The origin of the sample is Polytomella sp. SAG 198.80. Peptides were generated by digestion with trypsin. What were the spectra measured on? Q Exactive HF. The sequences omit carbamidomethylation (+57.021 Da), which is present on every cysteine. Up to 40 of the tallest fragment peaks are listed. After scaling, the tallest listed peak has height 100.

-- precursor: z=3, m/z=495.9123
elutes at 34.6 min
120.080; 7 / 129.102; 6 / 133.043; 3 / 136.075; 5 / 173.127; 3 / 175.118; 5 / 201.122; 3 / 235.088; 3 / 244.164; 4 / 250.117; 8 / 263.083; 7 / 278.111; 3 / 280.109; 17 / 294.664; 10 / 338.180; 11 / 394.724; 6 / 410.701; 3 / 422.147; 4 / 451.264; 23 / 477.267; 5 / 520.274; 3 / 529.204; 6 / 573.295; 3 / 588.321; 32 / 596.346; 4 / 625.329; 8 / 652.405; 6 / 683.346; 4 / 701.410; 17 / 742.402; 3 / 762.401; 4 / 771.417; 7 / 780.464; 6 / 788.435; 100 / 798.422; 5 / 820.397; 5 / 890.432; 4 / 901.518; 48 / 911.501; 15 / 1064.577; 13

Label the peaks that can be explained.
175.118 is y1 +R; 338.180 is y2 +Y; 451.264 is y3 +I; 588.321 is y4 +H; 294.664 is y4^2+; 701.410 is y5 +L; 788.435 is y6 +S; 394.724 is y6^2+; 901.518 is y7 +I; 1064.577 is y8 +Y; 422.147 is b3 +CFN; 771.417 is y6-NH3; 133.043 is a1; 280.109 is a2; 173.127 is internal IS-CO; 201.122 is internal IS; 250.117 is internal NY-CO; 278.111 is internal NY; 477.267 is internal YISL; 120.080 is imm(F); 136.075 is imm(Y)

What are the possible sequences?
CFNYISLHIYR
Confidence in the match: high